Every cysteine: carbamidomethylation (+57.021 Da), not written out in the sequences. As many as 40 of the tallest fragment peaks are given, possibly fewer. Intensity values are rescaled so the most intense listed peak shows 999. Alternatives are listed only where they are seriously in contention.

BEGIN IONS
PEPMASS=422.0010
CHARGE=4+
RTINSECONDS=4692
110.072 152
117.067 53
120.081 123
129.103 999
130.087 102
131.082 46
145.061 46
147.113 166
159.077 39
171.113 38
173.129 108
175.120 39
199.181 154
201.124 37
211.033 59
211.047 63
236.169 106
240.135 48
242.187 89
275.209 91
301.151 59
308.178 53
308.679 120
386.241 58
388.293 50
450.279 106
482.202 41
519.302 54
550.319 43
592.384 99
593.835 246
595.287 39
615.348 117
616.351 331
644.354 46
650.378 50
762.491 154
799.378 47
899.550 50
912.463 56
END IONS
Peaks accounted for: 147.113 y1, 275.209 y2, 388.293 y3, 592.384 y5, 762.491 y7, 899.550 y8, 450.279 y8^2, 550.319 y10^2, 593.835 y11^2, 650.378 y12^2, 242.187 b2, 386.241 b4, 129.103 y1-18, 130.087 y1-17, 110.072 Imm-H, 120.081 Imm-F
Assignment: LKGSISAEHGIGFLKK
Match probability: 0.99
Runners-up: none found
PTMs: none; Elemental formula: C77H129N21O21; Theoretical neutral mass: 1683.9672 Da; Precursor error: +4.6 ppm; Explained intensity: 59%; Measured neutral mass: 1683.975 Da

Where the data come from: Sample: Drosophila melanogaster. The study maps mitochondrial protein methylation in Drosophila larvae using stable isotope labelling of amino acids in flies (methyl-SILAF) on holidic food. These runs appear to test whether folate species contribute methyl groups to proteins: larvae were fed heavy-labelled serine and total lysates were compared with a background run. Proteins were cut into peptides with trypsin. The fragmentation method was HCD.